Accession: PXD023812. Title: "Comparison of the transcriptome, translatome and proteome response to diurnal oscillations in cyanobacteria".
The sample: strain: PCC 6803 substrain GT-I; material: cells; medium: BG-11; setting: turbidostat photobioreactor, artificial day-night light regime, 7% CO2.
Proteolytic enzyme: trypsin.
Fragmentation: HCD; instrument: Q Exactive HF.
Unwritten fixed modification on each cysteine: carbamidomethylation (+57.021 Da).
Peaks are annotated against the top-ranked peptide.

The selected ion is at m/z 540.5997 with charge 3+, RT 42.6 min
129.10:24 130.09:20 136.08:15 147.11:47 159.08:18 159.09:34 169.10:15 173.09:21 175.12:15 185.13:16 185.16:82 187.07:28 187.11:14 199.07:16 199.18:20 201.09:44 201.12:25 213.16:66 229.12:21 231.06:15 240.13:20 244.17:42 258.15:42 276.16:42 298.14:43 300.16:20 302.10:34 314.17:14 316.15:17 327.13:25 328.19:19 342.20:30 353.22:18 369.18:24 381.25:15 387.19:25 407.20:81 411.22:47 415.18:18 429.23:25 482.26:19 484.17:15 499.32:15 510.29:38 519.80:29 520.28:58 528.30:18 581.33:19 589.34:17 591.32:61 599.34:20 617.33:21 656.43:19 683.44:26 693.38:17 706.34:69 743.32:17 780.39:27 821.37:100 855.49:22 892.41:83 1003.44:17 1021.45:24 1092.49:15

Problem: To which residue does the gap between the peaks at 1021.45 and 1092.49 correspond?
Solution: They sit 71.04 apart, and that matches alanine (A) (residue mass 71.04).

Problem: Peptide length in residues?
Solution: Peptide length = 15 residues.

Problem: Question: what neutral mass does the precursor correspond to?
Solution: 1618.777 Da, where the mass equals 3 times (m/z − 1.00728).

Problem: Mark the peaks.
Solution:
y1: 147.11
y2: 276.16
y3: 407.20
y4: 520.28
y5: 591.32
y6: 706.34
y7: 821.37
y8: 892.41
y9: 1021.45
y10: 1092.49
b2: 213.16
b3: 342.20
b4: 429.23
b5: 528.30
b6: 599.34
y1-H2O: 129.10
y1-NH3: 130.09
y2-H2O: 258.15
y9-H2O: 1003.44
b4-H2O: 411.22
b5-H2O: 510.29
b6-H2O: 581.33
a2: 185.16
int(AD-CO): 159.08
int(SV-H2O): 169.10
int(AE-CO): 173.09
int(AL): 185.13
int(AD): 187.07
int(SV): 187.11
int(AE): 201.09
int(VE-CO): 201.12
int(VE): 229.12
int(DD): 231.06
int(VES-H2O): 298.14
int(VAE): 300.16
int(ADD): 302.10
int(VES): 316.15
int(ESVA): 387.19
int(DDAL): 415.18

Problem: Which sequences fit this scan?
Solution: LVESVAEADDALMEK
Confidence in the match: 99%

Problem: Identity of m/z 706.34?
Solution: The ion y6 accounts for m/z 706.34: the last 6 residues (DALMEK), charge 1+.

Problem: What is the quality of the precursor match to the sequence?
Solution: Calculated m/z: 540.5993; error: +0.8 ppm.